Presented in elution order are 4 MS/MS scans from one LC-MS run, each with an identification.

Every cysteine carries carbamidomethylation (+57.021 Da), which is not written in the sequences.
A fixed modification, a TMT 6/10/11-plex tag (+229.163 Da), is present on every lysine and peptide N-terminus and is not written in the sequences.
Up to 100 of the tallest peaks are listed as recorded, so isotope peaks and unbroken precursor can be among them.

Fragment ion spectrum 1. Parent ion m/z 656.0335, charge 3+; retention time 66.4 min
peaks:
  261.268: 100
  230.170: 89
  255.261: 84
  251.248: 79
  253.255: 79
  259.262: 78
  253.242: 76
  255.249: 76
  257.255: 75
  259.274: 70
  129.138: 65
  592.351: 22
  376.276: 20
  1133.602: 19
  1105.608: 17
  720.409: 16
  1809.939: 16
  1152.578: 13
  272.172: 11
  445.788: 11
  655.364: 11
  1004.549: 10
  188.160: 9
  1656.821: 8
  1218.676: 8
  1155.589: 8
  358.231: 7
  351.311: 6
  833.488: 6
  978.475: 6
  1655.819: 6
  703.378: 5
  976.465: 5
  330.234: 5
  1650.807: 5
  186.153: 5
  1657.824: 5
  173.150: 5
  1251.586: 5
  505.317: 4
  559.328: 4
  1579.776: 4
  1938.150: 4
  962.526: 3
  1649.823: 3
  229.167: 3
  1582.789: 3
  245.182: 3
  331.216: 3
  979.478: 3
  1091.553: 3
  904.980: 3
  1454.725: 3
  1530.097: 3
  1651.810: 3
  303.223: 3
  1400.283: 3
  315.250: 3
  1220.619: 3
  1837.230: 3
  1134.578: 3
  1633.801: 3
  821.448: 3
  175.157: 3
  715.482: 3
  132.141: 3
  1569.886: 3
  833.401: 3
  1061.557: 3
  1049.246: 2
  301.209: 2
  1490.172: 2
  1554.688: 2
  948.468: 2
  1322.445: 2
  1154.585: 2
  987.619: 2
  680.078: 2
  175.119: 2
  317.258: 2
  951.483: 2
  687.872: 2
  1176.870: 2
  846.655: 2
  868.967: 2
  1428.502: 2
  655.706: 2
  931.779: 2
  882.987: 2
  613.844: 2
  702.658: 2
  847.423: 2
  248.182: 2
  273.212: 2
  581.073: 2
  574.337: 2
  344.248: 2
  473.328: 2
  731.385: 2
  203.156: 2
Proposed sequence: QKCEELQSEK
Confidence: highly likely, 90%
Lower-ranked matches: n/a
Modifications: only the fixed ones | Chemical formula: C75[13C]12H147N18[15N]3O27S | Matched intensity: 23%
Peak assignments:
reporter ion: 129.138
cleaved tag: 230.170
a1: 330.234
b1: 358.231
y1: 376.276
y2: 505.317
y3-H2O: 574.337
y3: 592.351
b7^2: 687.872
y4-NH3: 703.378
b2: 715.482
y4: 720.409
b8^2: 731.385
y5: 833.488
y6: 962.526
b4: 1004.549
y7: 1091.553
a5: 1105.608
b5: 1133.602
y8: 1251.586

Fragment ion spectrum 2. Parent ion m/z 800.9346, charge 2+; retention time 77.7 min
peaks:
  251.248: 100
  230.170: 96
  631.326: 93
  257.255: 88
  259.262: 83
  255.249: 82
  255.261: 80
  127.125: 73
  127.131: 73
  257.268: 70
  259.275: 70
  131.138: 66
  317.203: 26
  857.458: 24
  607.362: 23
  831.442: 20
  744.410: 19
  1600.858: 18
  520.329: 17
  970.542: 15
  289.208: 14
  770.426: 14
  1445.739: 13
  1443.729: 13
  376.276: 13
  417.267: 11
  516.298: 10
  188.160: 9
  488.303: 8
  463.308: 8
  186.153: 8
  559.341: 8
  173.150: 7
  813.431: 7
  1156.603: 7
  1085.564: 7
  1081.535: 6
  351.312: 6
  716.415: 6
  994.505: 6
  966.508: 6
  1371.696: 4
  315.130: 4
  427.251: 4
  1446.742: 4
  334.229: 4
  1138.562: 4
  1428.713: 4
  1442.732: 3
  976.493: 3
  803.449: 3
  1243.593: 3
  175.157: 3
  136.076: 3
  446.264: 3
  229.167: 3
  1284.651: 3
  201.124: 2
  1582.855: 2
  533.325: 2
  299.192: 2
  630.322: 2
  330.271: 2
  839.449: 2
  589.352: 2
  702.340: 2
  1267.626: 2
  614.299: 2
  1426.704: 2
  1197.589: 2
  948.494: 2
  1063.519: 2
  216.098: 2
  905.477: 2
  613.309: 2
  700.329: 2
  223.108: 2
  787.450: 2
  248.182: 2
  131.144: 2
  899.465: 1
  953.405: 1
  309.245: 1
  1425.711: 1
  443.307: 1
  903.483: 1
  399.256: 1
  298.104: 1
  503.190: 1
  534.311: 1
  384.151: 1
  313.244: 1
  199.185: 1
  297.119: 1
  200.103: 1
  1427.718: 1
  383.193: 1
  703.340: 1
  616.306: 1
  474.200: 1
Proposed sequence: SQADISYSGSK
Confidence: almost certain, 99%
Lower-ranked matches: n/a
Modifications: only the fixed ones | Chemical formula: C63[13C]8H115N15[15N]2O24 | Matched intensity: 50%
Peak assignments:
reporter ion: 127.125
reporter ion: 127.131
reporter ion: 131.138
reporter ion: 131.144
immonium Y: 136.076
cleaved tag: 230.170
a1: 289.208
internal QAD: 315.130
b1: 317.203
y1: 376.276
a2: 417.267
b2-H2O: 427.251
y2: 463.308
a3: 488.303
b3: 516.298
y3: 520.329
y4-H2O: 589.352
y4: 607.362
b4-H2O: 613.309
b4-NH3: 614.299
b4: 631.326
a5: 716.415
b5: 744.410
y5: 770.426
a6: 803.449
b6-H2O: 813.431
b6: 831.442
y6-H2O: 839.449
y6: 857.458
a7: 966.508
y7: 970.542
b7-H2O: 976.493
b7: 994.505
b8-H2O: 1063.519
b8: 1081.535
y8: 1085.564
b9: 1138.562
y9: 1156.603
precursor: 1600.858

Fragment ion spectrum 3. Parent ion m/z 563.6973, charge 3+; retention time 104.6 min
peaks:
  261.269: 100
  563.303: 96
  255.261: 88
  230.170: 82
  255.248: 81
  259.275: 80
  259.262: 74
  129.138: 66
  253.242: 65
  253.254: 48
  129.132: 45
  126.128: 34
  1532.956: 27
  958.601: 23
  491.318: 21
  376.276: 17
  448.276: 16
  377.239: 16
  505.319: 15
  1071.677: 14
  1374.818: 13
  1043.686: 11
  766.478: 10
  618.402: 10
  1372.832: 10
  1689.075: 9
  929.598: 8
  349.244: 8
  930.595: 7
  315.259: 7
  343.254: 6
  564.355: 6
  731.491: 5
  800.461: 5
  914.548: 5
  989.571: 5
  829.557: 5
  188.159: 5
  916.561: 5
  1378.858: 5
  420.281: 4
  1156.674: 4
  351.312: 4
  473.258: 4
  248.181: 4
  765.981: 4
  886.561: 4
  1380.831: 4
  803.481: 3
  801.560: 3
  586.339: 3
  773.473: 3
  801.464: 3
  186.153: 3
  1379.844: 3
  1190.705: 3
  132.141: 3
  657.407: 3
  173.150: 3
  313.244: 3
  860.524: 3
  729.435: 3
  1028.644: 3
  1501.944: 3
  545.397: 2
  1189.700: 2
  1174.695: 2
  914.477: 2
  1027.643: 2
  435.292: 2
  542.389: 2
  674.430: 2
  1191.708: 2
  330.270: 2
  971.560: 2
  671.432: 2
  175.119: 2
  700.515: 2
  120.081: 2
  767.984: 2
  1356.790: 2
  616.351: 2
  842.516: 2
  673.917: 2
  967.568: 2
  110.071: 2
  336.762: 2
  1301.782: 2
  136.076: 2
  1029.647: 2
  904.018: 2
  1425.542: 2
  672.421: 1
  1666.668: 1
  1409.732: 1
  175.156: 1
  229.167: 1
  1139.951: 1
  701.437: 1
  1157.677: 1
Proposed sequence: IKEELIEK
Confidence: highly likely, 90%
Lower-ranked matches: n/a
Modifications: only the fixed ones | Chemical formula: C69[13C]12H140N13[15N]3O21 | Matched intensity: 29%
Peak assignments:
reporter ion: 126.128
reporter ion: 129.132
reporter ion: 129.138
cleaved tag: 230.170
a1: 315.259
b1: 343.254
y1: 376.276
y2: 505.319
y3: 618.402
b7^2: 657.407
y7^2: 673.917
b2: 700.515
y4: 731.491
a3: 801.560
b3: 829.557
y5-H2O: 842.516
y5: 860.524
b4: 958.601
y6-H2O: 971.560
y6: 989.571
a5: 1043.686
b5: 1071.677
precursor: 1689.075

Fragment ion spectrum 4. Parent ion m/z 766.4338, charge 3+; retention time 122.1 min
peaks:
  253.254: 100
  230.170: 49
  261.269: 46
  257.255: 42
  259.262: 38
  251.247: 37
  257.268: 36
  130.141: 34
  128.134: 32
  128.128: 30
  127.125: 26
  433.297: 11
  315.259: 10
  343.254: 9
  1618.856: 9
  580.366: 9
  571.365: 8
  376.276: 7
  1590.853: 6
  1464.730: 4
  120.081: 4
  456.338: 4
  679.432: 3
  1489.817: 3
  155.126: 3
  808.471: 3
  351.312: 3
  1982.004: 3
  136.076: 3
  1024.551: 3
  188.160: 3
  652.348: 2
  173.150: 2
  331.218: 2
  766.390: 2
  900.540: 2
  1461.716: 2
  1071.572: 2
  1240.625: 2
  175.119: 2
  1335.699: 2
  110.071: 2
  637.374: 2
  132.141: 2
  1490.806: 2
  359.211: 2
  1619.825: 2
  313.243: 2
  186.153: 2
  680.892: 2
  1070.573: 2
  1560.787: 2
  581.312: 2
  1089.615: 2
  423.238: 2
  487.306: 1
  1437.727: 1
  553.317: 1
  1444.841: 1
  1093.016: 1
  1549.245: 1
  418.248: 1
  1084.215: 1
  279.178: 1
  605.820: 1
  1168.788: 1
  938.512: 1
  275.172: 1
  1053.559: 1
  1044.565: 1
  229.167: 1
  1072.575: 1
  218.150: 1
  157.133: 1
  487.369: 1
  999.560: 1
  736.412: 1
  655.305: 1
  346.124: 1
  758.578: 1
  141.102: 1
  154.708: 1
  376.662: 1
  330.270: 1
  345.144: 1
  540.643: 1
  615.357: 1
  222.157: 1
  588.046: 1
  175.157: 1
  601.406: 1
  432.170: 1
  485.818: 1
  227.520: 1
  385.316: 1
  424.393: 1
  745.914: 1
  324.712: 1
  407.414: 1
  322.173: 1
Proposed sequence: LIDKESESEEVFGK
Confidence: almost certain, 99%
Lower-ranked matches: n/a
Modifications: only the fixed ones | Chemical formula: C94[13C]12H172N19[15N]3O33 | Matched intensity: 40%
Peak assignments:
immonium F: 120.081
reporter ion: 127.125
reporter ion: 128.128
reporter ion: 128.134
reporter ion: 130.141
cleaved tag: 230.170
a1: 315.259
b1: 343.254
y1: 376.276
y2: 433.297
b2: 456.338
b3: 571.365
y3: 580.366
b7^2: 637.374
y13^3: 652.348
y4: 679.432
b8^2: 680.892
b9-H2O^2: 736.412
y5: 808.471
y7: 1024.551
y9: 1240.625
b9: 1489.817
a10: 1590.853
b10: 1618.856

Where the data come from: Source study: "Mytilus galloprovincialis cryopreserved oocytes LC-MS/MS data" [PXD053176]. The material is from Mytilus galloprovincialis. Conditions of this sample: material: oocytes; multiplexed conditions: seawater control, DMSO 1.5 M, ethylene glycol 1.5 M, each cryoprotectant with flash freezing or monitored slow freezing; fraction: 4. The proteins were cleaved with trypsin. Instrument of acquisition: LTQ Orbitrap Elite.